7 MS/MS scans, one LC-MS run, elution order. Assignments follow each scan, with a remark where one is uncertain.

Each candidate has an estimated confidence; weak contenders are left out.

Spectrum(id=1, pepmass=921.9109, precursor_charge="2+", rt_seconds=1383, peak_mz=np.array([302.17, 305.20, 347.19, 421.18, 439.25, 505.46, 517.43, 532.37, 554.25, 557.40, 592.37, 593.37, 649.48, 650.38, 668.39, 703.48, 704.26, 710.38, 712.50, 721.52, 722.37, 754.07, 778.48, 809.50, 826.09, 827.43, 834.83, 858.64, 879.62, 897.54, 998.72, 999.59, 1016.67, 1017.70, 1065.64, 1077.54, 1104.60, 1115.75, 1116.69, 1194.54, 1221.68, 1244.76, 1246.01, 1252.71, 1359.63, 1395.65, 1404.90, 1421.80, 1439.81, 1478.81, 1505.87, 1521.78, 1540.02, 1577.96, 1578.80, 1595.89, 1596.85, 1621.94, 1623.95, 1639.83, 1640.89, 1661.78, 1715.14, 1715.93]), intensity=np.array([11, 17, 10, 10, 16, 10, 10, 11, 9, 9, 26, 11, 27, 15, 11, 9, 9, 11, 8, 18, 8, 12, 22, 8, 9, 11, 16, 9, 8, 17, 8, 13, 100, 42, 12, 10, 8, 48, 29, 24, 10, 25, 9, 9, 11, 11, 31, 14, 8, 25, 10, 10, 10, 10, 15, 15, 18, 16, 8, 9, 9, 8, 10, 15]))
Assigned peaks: none
Best match: no reliable match
Observed mass: 1841.807 Da

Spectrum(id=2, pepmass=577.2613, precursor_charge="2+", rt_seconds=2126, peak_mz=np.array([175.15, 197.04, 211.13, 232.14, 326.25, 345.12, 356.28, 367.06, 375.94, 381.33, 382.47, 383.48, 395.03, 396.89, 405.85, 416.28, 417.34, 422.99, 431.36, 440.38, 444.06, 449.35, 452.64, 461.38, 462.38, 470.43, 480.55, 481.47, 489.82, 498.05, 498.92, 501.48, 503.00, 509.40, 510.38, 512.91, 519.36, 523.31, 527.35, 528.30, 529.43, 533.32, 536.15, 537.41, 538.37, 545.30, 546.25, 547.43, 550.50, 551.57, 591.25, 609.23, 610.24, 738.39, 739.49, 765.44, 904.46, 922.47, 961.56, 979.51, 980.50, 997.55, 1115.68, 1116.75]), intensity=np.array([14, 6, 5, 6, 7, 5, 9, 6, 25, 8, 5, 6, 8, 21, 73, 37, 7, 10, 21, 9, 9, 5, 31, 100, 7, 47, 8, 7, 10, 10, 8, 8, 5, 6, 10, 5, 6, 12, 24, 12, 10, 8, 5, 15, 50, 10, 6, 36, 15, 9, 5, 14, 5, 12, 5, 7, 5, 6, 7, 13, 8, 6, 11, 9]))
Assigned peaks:
* 175.15 = y1 +R
* 232.14 = y2 +G
* 345.12 = y3 +L
* 416.28 = y4 +A
* 545.30 = y5 +E
* 538.37 = b5
* 609.23 = b6 +A
* 738.39 = b7 +E
* 922.47 = b9 +AL
* 979.51 = b10 +G
* 527.35 = y5-H2O
* 591.25 = b6-H2O
* 904.46 = b9-H2O
* 961.56 = b10-H2O
* 417.34 = y4 iso1
* 610.24 = b6 iso1
* 739.49 = b7 iso1
* 980.50 = b10 iso1
Best match: VDEVGAEALGR and a calcium ion in place of two protons (+37.947 Da), position not fixed by the fragments
Match probability: 0.90
Observed mass: 1152.508 Da

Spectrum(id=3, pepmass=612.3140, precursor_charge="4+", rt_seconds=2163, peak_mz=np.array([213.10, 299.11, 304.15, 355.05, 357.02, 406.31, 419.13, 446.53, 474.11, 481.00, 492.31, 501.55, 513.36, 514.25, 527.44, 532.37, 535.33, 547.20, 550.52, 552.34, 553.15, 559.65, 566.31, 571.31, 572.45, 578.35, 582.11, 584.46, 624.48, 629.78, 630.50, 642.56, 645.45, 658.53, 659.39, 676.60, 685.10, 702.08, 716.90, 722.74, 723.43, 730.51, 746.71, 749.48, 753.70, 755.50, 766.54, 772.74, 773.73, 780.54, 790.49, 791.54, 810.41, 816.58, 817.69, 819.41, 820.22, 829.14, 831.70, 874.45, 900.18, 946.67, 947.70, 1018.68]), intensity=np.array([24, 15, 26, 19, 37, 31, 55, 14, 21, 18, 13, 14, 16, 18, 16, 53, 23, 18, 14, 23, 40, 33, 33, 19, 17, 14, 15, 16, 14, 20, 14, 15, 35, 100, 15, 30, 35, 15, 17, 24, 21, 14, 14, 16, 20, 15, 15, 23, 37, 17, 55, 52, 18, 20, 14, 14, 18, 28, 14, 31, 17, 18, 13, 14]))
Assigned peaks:
* 406.31 = y4
* 535.33 = y5 +E
* 946.67 = y9
* 780.54 = y14²⁺
* 829.14 = y15²⁺ +P
* 553.15 = y15³⁺
* 645.45 = y17³⁺ +YN
* 513.36 = b5
* 676.60 = b6 +Y
* 790.49 = b7 +N
* 900.18 = b16²⁺
* 566.31 = b10²⁺ or y10²⁺
* 658.53 = y12²⁺ or b12²⁺
* 947.70 = y9 iso1
Best match: AIKISYNPDEPSK(+57.02)PSNIESATK
Match probability: 0.60
Lower-ranked matches: AIKISYNPDE(+57.02)PSKPSNIESATK 0.05
The doubt is over which residue is modified.
Observed mass: 2445.227 Da

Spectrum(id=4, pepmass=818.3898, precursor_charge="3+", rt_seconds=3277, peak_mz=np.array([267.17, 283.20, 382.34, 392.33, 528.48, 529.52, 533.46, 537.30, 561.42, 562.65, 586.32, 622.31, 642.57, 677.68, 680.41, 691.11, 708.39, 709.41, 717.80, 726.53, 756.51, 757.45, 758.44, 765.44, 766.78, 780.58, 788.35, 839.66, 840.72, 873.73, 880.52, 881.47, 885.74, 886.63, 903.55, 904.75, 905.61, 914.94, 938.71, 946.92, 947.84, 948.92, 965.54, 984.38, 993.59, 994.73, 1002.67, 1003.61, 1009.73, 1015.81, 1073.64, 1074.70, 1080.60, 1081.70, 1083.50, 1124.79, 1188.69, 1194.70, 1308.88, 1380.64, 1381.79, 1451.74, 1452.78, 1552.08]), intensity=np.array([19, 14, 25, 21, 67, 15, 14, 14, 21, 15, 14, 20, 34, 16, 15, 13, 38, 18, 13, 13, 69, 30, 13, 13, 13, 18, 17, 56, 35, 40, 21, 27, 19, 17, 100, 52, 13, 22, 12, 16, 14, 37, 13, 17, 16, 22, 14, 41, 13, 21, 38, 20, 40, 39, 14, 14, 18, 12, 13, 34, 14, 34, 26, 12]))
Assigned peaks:
* 528.48 = y4
* 642.57 = y5 +N
* 756.51 = y6 +N
* 903.55 = y7 +M(+15.99)
* 1002.67 = y8 +V
* 1073.64 = y9 +A
* 1188.69 = y10 +D
* 873.73 = y16²⁺
* 946.92 = y17²⁺ +F
* 1015.81 = y18²⁺ +H
* 677.68 = y18³⁺
* 561.42 = b4
* 708.39 = b5 +F
* 765.44 = b6 +G
* 880.52 = b7 +D
* 993.59 = b8 +L
* 1080.60 = b9 +S
* 1194.70 = b10 +N
* 1380.64 = b12 +AD
* 691.11 = b12²⁺
* 1451.74 = b13 +A
* 726.53 = b13²⁺
* 267.17 = a2
* 680.41 = a5
* 965.54 = a8
* 529.52 = y4 iso1
* 709.41 = b5 iso1
* 757.45 = y6 iso1
* 904.75 = y7 iso1
* 1074.70 = y9 iso1
* 1381.79 = b12 iso1
* 1452.78 = b13 iso1
Best match: FFEHFGDLSNADAVM(+15.99)NNPK(+57.02)VK
Match probability: 0.65
Lower-ranked matches: FFEHFGDLSNADAVM(+15.99)NNPKVK(+57.02) 0.05
The doubt is over which residue is modified.
Observed mass: 2452.148 Da

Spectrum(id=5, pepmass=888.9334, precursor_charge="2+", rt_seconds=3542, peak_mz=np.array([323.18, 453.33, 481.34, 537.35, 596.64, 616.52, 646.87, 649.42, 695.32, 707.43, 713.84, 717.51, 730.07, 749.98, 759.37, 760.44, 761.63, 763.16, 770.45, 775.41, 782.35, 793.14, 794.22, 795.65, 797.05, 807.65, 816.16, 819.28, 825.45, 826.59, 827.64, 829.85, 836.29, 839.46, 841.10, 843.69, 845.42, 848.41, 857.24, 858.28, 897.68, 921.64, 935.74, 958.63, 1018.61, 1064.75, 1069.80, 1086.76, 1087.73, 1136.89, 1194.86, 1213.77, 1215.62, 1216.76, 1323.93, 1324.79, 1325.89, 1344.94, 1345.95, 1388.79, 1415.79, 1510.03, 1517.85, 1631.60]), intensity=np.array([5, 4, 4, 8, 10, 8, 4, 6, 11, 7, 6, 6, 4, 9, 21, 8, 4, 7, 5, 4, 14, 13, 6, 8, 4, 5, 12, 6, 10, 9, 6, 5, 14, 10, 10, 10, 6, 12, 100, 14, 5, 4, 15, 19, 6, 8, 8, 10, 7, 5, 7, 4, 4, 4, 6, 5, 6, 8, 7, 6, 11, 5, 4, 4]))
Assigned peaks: none
Best match: unassigned
Observed mass: 1775.852 Da

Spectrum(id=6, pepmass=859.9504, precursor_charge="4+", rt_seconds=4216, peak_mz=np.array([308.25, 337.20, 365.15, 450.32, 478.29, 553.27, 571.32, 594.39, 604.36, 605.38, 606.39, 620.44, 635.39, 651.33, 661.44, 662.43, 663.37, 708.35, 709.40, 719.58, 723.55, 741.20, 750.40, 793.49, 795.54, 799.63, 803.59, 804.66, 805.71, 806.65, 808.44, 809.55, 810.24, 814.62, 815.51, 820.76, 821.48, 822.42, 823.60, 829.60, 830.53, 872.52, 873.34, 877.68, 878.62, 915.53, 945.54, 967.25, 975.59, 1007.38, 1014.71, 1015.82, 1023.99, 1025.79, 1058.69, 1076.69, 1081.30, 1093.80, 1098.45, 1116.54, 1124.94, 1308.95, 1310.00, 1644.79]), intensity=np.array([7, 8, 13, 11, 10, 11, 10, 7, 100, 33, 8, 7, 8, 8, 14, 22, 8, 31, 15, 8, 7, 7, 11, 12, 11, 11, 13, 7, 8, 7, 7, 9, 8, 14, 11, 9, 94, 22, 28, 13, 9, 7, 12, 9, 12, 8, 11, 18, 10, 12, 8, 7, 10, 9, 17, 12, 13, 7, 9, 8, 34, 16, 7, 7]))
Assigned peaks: none
Best match: not identified
Observed mass: 3435.772 Da

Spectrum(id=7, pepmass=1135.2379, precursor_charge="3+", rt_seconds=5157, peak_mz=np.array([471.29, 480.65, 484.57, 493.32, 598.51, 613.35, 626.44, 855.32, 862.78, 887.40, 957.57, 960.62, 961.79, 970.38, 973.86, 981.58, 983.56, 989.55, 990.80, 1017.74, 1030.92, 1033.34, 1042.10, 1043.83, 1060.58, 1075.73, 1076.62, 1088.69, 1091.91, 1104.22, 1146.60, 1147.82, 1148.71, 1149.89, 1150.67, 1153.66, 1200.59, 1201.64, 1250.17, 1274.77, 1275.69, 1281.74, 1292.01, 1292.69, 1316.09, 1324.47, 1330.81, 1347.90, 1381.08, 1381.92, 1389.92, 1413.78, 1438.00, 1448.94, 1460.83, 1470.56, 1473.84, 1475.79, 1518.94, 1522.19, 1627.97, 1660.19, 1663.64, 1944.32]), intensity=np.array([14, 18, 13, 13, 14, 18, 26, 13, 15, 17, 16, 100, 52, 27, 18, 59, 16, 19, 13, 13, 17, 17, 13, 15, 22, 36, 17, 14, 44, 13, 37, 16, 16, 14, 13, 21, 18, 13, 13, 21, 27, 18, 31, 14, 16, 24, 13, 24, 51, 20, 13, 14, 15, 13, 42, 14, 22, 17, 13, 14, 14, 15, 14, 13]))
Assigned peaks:
* 960.62 = y9
* 1075.73 = y10 +D
* 1146.60 = y11 +A
* 1274.77 = y12 +K
* 1460.83 = y13 +W
* 887.40 = y16²⁺ +NVV
* 1324.47 = y24²⁺
* 1381.08 = y25²⁺ +I
* 981.58 = b9
* 626.44 = b6-H2O
* 961.79 = y9 iso1
* 1076.62 = y10 iso1
Best match: ATVVC(+57.02)LISDFYPGSVNVVWKADGSTINQNVK + a sodium ion in place of a proton (+21.982 Da) (site open)
Match probability: 0.40
Observed mass: 3402.692 Da

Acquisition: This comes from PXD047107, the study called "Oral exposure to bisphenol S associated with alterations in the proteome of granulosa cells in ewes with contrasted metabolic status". The analysed material came from Ovis aries. Experimental condition: strain: Ile-de-France; material: granulosa cells from preovulatory follicles; fraction: gel band 4. Protein digestion was performed with trypsin. Acquired on LTQ Orbitrap Velos. The fragment scans are low resolution (about ±0.5 m/z).